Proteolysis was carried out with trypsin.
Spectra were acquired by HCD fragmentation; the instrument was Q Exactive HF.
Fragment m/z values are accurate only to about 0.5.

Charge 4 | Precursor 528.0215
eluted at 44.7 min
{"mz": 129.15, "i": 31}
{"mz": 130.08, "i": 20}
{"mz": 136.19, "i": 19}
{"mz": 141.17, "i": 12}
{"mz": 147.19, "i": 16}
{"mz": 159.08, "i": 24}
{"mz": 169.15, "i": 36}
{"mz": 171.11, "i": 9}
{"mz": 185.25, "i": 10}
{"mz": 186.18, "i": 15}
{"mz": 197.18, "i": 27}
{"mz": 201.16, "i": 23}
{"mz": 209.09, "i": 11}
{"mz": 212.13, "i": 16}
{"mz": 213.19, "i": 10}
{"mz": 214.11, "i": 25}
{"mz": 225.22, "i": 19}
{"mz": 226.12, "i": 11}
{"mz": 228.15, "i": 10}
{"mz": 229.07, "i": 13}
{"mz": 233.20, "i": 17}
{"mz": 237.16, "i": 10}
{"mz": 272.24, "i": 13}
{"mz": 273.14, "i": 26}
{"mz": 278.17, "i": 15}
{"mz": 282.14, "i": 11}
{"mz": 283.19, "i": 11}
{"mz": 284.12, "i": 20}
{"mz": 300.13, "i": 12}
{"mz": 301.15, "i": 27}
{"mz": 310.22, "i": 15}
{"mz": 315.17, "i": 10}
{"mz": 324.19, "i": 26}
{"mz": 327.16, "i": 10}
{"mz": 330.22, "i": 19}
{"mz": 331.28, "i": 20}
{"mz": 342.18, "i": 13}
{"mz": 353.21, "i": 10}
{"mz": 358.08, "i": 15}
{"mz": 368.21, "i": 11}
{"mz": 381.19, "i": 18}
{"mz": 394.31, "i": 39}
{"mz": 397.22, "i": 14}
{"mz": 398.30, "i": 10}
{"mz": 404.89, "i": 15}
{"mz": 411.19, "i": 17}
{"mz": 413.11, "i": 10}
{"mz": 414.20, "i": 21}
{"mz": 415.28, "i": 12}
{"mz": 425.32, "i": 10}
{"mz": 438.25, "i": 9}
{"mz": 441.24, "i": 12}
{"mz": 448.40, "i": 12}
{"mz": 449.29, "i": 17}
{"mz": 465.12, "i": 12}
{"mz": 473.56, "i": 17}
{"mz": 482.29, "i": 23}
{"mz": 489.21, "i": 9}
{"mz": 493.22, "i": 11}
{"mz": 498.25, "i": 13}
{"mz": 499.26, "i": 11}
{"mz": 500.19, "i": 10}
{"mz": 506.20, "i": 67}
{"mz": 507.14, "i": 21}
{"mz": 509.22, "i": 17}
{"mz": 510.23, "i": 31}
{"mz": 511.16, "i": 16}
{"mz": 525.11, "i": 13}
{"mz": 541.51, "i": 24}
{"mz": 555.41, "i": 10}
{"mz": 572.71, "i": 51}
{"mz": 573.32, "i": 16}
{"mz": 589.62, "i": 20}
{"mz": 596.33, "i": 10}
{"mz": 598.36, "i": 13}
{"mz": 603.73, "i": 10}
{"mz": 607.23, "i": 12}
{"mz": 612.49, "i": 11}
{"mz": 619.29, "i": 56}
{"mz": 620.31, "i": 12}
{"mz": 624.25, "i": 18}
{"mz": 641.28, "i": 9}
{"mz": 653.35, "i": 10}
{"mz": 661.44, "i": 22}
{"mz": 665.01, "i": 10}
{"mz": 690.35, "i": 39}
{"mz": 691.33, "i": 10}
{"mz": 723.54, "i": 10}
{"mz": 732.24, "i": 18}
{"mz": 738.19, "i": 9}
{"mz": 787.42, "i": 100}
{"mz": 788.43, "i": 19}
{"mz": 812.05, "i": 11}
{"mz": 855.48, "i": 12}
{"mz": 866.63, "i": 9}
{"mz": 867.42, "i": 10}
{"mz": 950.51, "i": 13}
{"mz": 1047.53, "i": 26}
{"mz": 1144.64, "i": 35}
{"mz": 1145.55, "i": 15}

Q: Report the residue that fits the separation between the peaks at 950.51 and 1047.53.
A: The residue mass of proline (P) is 97.05, which matches the gap of 97.02.

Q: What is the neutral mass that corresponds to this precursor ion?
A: Take the m/z, subtract 1.00728, multiply what remains by 4, and you get 2108.057 Da.

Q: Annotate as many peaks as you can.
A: 147.19 [y1 +K] | 278.17 [y2 +M] | 449.29 [y4 +GN] | 506.20 [y5 +G] | 619.29 [y6 +L] | 690.35 [y7 +A] | 787.42 [y8 +P] | 394.31 [y8++] | 950.51 [y9 +Y] | 1047.53 [y10 +P] | 1144.64 [y11 +P] | 572.71 [y11++] | 812.05 [y15++] | 855.48 [y16++ +S] | 214.11 [b2 +VN] | 624.25 [b5 +WSH] | 129.15 [y1-H2O] | 489.21 [y5-NH3] | 607.23 [b5-NH3] | 596.33 [a5] | 136.19 [immonium Y] | 159.08 [immonium W] | 507.14 [y5 13C] | 620.31 [y6 13C] | 691.33 [y7 13C] | 788.43 [y8 13C] | 1145.55 [y11 13C]

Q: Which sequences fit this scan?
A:
  VNWSHVNKPPYPALGGNMK (confidence 99%)

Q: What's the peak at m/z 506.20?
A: The ion observed at m/z 506.20 is y5. It represents the last 5 residues (GGNMK), charge 1+.